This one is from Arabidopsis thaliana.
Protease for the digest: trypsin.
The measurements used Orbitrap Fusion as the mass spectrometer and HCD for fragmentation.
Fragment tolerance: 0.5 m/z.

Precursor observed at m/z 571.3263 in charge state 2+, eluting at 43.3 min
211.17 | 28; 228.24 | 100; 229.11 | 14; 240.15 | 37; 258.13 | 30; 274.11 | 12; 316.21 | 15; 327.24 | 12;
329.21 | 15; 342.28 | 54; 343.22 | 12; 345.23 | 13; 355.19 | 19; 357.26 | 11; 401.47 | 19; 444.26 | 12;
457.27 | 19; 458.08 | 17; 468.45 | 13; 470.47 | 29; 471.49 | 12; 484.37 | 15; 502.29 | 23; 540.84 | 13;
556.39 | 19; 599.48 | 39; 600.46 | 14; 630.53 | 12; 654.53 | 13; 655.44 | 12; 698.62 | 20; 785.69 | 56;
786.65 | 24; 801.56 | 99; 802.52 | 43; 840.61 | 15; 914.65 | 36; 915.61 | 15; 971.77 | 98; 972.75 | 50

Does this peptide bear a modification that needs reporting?
No, none.

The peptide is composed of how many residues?
Peptide length = 11 residues.

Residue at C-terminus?
Residue: leucine or isoleucine (L/I).

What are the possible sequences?
AVGESVEKPLL (prob. 99%)

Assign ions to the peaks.
228.24 b3; 971.77 y9; 785.69 y7; 342.28 y3; 972.75 y9 isotope; 599.48 y5; 914.65 y8; 470.47 y4; 786.65 y7 isotope; 698.62 y6; 915.61 y8 isotope; 329.21 a4; 600.46 y5 isotope; 444.26 b5; 471.49 y4 isotope; 357.26 b4

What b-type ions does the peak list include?
b3, b4 and b5.

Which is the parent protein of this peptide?
UDP-glucose 4-epimerase 5 (UGE5, Q9SN58), residues 91 to 101; number of other genes with the same peptide: 6.